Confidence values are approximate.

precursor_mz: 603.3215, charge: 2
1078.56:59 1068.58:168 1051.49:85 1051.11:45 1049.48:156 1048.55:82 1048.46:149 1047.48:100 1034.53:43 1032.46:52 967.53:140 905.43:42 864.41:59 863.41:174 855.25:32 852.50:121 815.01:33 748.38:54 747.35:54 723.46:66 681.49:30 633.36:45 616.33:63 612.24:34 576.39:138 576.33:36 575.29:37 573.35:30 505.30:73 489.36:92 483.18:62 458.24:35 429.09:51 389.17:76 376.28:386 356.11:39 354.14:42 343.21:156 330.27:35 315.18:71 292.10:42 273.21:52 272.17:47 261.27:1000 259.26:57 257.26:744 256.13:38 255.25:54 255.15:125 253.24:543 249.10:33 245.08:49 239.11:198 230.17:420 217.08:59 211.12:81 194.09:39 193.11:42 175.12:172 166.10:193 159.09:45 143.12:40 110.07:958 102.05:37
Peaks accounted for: 110.07 H immonium; 230.17 intact tag; 376.28 y1; 239.11 b2; 1068.58 y7; 967.53 y6; 576.39 y3; 852.50 y5; 489.36 y2; 211.12 a2; 723.46 y4; 483.18 b4; 354.14 b3; 102.05 E immonium; 612.24 b5-H2O
Plausible peptides:
1. HTDEFSIK(tmt) | secure, 99%
Mods: a TMT 6/10/11-plex tag on K8 | Theoretical neutral mass: 1204.6291 Da | Mass error: -0.5 ppm | Matched intensity: 35% | Bonds covered: 7 of 7 | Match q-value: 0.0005 | Measured neutral mass: 1204.628 Da

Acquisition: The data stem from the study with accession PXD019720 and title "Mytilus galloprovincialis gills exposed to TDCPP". The sample was obtained from Mytilus galloprovincialis. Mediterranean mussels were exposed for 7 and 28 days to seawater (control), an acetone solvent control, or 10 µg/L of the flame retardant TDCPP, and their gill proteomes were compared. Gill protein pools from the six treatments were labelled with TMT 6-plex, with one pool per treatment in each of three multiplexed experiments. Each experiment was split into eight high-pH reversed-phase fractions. The sample: run type: fraction series; material: gills; mixed conditions: control, solvent control (acetone) and TDCPP 10 µg/L at 7 and 28 days; extract: high pH reversed-phase peptide fraction; fraction: fraction 1. The proteins had been digested by trypsin. Instrument used: LTQ Orbitrap Elite.